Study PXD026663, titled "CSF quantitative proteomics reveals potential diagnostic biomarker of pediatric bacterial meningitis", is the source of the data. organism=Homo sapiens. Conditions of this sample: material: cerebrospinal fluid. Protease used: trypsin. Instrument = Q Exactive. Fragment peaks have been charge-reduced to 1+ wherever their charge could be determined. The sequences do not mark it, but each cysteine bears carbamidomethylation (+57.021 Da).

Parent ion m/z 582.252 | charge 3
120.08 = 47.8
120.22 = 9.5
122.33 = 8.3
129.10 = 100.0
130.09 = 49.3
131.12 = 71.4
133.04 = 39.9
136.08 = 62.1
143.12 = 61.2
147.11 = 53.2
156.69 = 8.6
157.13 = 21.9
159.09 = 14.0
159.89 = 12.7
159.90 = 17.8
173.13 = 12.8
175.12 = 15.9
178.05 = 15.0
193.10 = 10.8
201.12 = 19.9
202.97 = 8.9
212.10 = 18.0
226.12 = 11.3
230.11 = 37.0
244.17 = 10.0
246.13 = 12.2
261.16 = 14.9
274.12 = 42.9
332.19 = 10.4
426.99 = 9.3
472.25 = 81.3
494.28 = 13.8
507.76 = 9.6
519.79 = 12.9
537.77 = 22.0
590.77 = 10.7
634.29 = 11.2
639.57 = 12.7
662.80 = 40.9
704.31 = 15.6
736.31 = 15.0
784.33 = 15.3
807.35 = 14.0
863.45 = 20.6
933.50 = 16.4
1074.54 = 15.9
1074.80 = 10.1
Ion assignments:
y_1	147.11
y_2	261.16
y_4	472.25
y_10^2	590.77
y_11^2	634.29
y_12^2	662.80
y_13^2	736.31
b_2	274.12
y_1-18	129.10
y_1-17	130.09
y_13-64^2	704.31
a_2	246.13
immonium C(cam)	133.04
Potential peptides:
- LCM[+15.9949]GSGLNLCEPNNK and a sodium ion in place of a proton (+21.982 Da), position not fixed by the fragments, probability 0.90